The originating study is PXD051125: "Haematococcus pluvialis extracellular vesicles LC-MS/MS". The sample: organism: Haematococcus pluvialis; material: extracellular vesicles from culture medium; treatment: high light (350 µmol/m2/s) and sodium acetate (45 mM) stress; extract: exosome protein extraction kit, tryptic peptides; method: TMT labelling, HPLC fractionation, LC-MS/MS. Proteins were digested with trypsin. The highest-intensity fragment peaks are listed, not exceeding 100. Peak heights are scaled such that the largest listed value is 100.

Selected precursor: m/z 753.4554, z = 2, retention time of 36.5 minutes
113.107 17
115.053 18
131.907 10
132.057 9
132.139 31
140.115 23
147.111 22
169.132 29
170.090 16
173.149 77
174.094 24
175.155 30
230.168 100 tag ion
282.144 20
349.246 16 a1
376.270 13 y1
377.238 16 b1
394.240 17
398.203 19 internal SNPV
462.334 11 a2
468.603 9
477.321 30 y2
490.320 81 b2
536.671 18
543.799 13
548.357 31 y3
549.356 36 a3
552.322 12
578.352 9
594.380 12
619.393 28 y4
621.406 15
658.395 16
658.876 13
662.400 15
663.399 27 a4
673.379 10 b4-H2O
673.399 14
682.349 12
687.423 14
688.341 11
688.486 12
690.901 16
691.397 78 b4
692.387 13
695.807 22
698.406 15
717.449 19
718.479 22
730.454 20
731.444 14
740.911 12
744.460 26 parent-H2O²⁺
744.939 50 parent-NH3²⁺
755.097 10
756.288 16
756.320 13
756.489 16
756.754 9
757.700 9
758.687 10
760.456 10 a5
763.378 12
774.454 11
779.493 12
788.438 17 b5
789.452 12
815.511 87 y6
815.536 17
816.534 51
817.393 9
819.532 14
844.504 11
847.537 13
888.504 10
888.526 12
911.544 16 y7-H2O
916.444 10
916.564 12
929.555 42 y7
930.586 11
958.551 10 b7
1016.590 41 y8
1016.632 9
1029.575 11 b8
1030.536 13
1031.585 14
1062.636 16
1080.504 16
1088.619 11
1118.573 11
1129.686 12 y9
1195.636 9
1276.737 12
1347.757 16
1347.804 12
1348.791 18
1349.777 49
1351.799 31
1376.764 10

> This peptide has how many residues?
10 residues.

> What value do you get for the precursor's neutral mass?
(m/z − 1.00728) × 2 = 1504.896 Da.

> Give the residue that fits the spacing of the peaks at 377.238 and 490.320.
A residue mass of 113.084, that of leucine or isoleucine (L/I), matches the observed gap of 113.082.

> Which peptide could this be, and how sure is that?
{"[TMT6plex]-FISNPVAATK[TMT6plex]": "secure"}

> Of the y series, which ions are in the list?
y1, y2, y3, y4, y6, y7, y8 and y9.